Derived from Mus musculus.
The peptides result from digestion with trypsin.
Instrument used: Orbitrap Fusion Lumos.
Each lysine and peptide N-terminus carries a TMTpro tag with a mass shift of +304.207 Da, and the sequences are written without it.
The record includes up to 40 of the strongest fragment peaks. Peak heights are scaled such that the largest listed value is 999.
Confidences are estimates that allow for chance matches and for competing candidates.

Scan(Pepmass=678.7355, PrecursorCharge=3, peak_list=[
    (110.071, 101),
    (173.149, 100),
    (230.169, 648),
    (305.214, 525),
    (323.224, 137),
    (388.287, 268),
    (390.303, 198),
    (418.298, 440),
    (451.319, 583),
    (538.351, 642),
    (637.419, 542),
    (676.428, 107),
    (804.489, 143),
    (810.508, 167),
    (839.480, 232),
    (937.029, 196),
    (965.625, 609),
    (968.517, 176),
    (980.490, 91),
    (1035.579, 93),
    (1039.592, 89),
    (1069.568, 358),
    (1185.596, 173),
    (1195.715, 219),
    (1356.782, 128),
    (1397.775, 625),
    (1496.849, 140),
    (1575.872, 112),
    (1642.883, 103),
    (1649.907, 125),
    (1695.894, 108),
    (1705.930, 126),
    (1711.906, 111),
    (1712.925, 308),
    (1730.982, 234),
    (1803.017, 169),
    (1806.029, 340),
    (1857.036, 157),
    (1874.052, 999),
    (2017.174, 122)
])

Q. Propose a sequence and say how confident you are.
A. LKDTESDVSK
Assignment confidence: very high, 99%

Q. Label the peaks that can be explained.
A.
mz,ion
305.214,tag ion
390.303,a1
418.298,b1
451.319,y1
538.351,y2
637.419,y3
839.480,y5
965.625,b3
968.517,y6
1069.568,y7
1195.715,b5
1397.775,b7
1496.849,b8

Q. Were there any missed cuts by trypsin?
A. Count: 1. Location: after K2.

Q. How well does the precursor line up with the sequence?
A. The calculated value is m/z 678.7348, and the resulting error is +1.0 ppm.